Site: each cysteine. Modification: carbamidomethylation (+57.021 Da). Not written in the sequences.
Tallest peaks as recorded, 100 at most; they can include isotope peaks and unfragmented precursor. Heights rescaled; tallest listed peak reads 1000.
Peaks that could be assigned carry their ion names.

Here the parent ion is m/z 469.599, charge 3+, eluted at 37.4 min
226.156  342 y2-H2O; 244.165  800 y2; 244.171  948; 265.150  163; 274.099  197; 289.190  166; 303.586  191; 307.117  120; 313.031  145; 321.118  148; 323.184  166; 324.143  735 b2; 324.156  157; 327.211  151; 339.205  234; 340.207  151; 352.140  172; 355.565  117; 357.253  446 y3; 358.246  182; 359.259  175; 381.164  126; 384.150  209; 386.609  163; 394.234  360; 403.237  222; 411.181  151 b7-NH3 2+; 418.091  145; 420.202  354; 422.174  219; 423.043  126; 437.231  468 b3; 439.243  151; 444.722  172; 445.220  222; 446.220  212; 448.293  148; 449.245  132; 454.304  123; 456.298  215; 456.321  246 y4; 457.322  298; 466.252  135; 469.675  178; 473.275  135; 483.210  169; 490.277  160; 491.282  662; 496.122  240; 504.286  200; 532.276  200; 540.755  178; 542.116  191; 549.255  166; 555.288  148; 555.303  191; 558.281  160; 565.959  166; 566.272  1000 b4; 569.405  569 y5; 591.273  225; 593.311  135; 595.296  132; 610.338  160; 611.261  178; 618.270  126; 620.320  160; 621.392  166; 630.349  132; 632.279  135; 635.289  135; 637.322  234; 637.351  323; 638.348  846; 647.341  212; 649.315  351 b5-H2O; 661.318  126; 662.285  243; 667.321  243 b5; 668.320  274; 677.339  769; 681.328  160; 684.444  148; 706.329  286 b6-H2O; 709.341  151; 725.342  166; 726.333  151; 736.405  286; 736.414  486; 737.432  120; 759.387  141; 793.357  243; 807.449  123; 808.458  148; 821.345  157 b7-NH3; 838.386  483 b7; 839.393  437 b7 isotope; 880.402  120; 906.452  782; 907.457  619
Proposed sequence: WHIETGNIVIPK, 99%
Mods: none; Theoretical neutral mass: 1405.7718 Da; Bonds covered: 8 of 11; Source protein: Oxidoreductase, aldo/keto reductase family (BruAb2_0178, Q579R2); Precursor neutral mass: 1405.775 Da; Order not shown by the fragments: W1-H2, G6-N7, P11-K12
Another precursor seems to contribute: EAVFPFAR/2 at m/z 468.75, with 490.277 is y4; 637.351 is y5; 736.414 is y6; 807.449 is y7

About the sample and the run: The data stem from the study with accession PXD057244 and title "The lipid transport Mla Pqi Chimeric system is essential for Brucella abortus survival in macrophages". The sample was obtained from Brucella abortus. Sample details: material: cell lysate; extract: Strep-tag affinity pull-down of MpcA (MagStrep XT beads). Proteins were proteolysed with trypsin. The data come from timsTOF Pro.